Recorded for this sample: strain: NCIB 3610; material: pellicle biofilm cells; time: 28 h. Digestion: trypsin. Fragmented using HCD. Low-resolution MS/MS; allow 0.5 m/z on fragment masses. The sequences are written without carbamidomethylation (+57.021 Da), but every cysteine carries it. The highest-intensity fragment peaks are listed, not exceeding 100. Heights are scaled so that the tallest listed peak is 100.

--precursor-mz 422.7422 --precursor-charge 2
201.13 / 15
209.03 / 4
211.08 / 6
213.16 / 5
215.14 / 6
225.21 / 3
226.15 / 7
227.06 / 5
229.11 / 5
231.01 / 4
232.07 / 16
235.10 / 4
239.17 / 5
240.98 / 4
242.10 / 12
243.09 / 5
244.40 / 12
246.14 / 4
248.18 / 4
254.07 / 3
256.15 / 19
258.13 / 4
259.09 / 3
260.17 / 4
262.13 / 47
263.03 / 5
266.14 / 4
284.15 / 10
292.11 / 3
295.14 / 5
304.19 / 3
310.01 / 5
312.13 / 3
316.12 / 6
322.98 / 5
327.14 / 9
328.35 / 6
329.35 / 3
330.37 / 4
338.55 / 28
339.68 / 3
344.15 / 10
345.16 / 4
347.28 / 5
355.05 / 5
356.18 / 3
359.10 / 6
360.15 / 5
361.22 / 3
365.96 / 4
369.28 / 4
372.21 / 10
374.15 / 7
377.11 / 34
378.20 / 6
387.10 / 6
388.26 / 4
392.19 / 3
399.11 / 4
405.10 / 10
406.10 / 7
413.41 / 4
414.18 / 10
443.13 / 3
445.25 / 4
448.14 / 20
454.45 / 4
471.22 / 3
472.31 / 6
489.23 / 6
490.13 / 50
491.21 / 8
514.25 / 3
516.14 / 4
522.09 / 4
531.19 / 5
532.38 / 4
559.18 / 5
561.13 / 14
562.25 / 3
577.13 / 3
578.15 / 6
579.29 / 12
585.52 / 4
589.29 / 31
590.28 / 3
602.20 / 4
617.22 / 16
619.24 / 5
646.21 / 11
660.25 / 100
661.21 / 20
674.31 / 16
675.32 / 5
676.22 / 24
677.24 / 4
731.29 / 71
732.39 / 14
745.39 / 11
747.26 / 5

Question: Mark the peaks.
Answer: b3 256.15; y2 262.13; a4 327.14; y3-H2O 359.10; y3 377.11; y3 13C 378.20; y4 490.13; y4 13C 491.21; y5 589.29; y5 13C 590.28; y6 660.25; y6 13C 661.21; y7 731.29; y7 13C 732.39

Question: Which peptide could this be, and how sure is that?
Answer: LAAVLDDK
Reliability: firm, 99%

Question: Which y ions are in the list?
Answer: y2, y3, y4, y5, y6 and y7.

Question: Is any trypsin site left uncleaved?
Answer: There are none.

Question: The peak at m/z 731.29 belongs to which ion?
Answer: The signal at m/z 731.29 is annotated y7: the last 7 residues (AAVLDDK), charge 1+.

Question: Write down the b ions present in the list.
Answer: b3.